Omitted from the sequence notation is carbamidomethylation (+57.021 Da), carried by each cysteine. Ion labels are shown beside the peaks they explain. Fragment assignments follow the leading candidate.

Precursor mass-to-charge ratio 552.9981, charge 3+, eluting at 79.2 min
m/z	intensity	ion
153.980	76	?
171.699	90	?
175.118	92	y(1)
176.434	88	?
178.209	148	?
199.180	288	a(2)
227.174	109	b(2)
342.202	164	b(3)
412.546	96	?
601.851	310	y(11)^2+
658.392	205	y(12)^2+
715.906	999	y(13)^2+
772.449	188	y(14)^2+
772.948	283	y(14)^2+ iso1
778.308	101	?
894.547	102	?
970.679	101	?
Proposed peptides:
#1 ILDLVAAAFGELLRR (probable)
PTMs: none
Error: +0.1 ppm
Bond coverage: 5 of 14
Source protein: VWA containing CoxE-like protein (MSMEG_6240, A0R5M1)
Protein positions: 6-20
Species: Mycolicibacterium smegmatis
Observed mass: 1655.972 Da

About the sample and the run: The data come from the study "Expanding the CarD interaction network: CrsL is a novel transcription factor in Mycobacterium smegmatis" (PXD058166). The specimen is from Mycolicibacterium smegmatis. Recorded for this sample: material: cells; genotype: ApeB-FLAG; treatment: anhydrotetracycline induction; dose: 10 ng/mL anhydrotetracycline; time: stationary phase (24 h); medium: Middlebrook 7H9 with 0.2% glycerol and 0.05% Tween 80; extract: anti-FLAG immunoprecipitation eluate. Digestion: trypsin. The fragmentation method was HCD, and the measurements were made on Orbitrap Fusion Lumos.